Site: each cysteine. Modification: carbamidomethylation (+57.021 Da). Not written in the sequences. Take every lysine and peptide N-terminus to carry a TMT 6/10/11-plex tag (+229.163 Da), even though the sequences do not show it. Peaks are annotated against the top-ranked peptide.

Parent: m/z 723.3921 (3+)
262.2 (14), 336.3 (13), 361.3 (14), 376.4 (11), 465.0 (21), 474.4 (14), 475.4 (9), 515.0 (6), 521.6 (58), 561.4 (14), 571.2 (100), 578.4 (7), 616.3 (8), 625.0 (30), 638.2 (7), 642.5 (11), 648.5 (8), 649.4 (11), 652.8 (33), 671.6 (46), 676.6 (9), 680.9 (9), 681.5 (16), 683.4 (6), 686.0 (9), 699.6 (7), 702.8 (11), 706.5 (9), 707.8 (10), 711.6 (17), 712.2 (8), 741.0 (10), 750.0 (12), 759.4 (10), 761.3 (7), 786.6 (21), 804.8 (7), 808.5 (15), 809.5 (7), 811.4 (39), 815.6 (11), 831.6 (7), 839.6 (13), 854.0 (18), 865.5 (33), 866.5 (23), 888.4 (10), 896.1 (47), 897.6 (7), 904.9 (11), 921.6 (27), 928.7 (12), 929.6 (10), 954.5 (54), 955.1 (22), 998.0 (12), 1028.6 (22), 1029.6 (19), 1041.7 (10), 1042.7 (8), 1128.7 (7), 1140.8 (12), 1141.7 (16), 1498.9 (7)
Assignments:
262.2 y(2)
361.3 y(3)
474.4 y(4)
561.4 y(5)
648.5 y(6)
808.5 y(7)
865.5 y(8)
1028.6 y(9)
515.0 y(9)^2+
815.6 b(6)
928.7 b(7)
465.0 b(7)^2+
1041.7 b(8)
521.6 b(8)^2+
1140.8 b(9)
571.2 b(9)^2+
652.8 b(10)^2+
680.9 b(11)^2+
761.3 b(12)^2+
954.5 b(16)^2+
998.0 b(17)^2+
809.5 y(7) M+1
866.5 y(8) M+1
Best candidate: ISNGDVILVYGCSSLVSR (0.90)
PTMs: only the fixed ones
Formula: C91[13C]4H159N24[15N]O30S
Mass error: +1.6 ppm
Intensity explained: 47%
Backbone bonds with an ion: 12 of 17
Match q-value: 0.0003
Protein match: Translation initiation factor eIF2B subunit delta (EIF2B4, Q9UI10)
Taxon: Homo sapiens
Measured neutral mass: 2167.154 Da

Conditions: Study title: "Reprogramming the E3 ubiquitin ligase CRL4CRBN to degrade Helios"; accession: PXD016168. Species: Homo sapiens. The sample: run type: fraction series; strain: Jurkat; material: cells; health: T-cell acute lymphoblastic leukemia cell line; time: 4 hours; tmt channels: vehicle (DMSO) x3, ALV1 1 µM, ALV2 1 µM; fraction: 16. Protein digestion was performed with trypsin. Precursors were fragmented using CID; instrument: Orbitrap Fusion Lumos. Fragments were measured at unit resolution, so match them within 0.5 m/z.